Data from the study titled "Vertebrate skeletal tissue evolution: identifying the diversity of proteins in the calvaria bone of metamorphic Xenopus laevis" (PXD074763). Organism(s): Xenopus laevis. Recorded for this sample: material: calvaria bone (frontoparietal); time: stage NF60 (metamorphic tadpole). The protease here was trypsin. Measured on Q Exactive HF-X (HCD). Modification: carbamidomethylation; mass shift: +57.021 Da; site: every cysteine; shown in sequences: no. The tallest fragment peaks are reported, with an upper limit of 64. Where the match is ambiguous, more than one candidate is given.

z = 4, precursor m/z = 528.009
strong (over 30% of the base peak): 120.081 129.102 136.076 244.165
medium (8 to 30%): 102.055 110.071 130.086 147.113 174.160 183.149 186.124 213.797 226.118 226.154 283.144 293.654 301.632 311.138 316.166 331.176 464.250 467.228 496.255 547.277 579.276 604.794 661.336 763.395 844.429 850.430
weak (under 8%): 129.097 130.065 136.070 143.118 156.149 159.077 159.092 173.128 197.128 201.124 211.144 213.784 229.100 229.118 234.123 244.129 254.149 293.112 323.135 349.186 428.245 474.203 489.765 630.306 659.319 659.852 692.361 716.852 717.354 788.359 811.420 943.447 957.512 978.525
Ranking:
  GKYFYELDDKSALDGYPK (prob. 99%)
Molecular formula: C98H141N21O31 | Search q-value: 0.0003 | Protein match: SMB domain-containing protein (XELAEV_18011715mg, A0A974HXH4) | Observed mass: 2108.007 Da | Order not fixed by the main ion series: G1-K2, G15-Y16
Explained peaks: y1 = 147.113, y2 = 244.165, y4 = 464.250, y5 = 579.276, y6 = 692.361, y7 = 763.395, y8 = 850.430, y9 = 978.525, y9^2 = 489.765, y10^2 = 547.277, y11^2 = 604.794, y12^2 = 661.336, b2 = 186.124, b3 = 349.186, b4 = 496.255, b5 = 659.319, b6 = 788.359, b10^2 = 630.306, y1-18 = 129.102, y1-17 = 130.086, y2-18 = 226.154, y13-18^2 = 716.852, b3-18 = 331.176, internal-SA = 159.077, internal-LD-28 = 201.124, internal-LD = 229.118, internal-DK = 244.129, internal-YF-28 = 283.144, internal-YE = 293.112, internal-YF = 311.138, internal-YFY = 474.203, imm. E = 102.055, imm. F = 120.081, imm. Y = 136.076, y13-18^2 M+1 = 717.354